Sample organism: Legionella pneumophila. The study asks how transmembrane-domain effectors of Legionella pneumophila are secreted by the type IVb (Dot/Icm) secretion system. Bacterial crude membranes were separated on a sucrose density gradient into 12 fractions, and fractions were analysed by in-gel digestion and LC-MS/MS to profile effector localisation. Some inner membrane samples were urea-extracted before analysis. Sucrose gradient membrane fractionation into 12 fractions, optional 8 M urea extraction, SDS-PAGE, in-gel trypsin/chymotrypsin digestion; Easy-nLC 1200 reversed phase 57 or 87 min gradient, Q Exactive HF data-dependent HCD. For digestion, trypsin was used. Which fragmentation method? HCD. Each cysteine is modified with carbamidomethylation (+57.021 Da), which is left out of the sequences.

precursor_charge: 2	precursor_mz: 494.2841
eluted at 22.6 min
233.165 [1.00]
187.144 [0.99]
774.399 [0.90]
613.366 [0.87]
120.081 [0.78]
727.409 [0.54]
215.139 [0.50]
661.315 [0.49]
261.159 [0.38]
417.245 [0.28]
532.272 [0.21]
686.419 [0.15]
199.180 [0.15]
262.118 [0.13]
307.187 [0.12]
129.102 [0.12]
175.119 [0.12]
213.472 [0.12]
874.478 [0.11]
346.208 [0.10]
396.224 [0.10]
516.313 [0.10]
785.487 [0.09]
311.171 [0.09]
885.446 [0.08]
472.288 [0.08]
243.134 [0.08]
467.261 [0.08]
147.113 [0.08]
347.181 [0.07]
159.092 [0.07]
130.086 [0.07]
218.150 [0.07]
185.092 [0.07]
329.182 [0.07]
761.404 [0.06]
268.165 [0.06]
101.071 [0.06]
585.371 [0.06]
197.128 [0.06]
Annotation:
imm Q: 101.071
imm F: 120.081
y1-H2O: 129.102
y1-NH3: 130.086
y1: 147.113
int. PV: 197.128
y2: 218.150
a2: 233.165
b2: 261.159
int. FN: 262.118
int. PVA: 268.165
y6^2+: 307.187
int. NPV: 311.171
y3-NH3: 329.182
y3: 346.208
int. PVAQ: 396.224
y4: 417.245
int. PVAQA: 467.261
y5: 516.313
y6: 613.366
y7: 727.409
y8: 874.478
Candidates: {"LFNPVAQAK": "very strong"}
Modified residues: none
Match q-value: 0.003
Peptide ends: one end was not made by the enzyme